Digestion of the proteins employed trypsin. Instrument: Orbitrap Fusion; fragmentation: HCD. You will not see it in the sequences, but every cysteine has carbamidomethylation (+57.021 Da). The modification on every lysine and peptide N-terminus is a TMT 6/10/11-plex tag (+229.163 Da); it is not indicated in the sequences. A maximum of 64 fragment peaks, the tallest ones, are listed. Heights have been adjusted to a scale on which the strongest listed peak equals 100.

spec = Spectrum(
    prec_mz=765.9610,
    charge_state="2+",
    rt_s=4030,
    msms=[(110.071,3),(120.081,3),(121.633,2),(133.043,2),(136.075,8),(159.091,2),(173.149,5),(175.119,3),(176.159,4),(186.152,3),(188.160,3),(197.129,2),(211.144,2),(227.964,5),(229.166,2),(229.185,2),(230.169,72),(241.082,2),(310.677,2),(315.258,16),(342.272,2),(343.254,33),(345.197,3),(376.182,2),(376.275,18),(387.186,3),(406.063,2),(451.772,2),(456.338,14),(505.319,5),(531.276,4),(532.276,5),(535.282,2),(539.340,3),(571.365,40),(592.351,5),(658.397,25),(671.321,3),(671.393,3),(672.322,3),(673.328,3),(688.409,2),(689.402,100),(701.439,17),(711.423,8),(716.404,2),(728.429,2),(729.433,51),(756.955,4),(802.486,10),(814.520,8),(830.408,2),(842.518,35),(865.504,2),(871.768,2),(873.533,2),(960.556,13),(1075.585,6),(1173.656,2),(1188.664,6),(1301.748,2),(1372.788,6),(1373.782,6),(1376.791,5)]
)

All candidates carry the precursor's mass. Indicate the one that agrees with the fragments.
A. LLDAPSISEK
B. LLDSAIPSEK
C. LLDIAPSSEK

LLDSAIPSEK, labeled B. Ion types: b and y; matched: 9 for A, 14 for B and 9 for C.

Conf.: near certain
Assigned peaks: 376.275: y(1); 505.319: y(2); 592.351: y(3); 689.402: y(4); 802.486: y(5); 960.556: y(7); 1075.585: y(8); 1188.664: y(9); 343.254: b(1); 456.338: b(2); 571.365: b(3); 658.397: b(4); 729.433: b(5); 842.518: b(6); 671.393: y(4)-H2O; 711.423: b(5)-H2O; 315.258: a(1); 701.439: a(5); 814.520: a(6); 756.955: prec-H2O 2+; 211.144: internal IP; 387.186: internal LDSA; 230.169: tag ion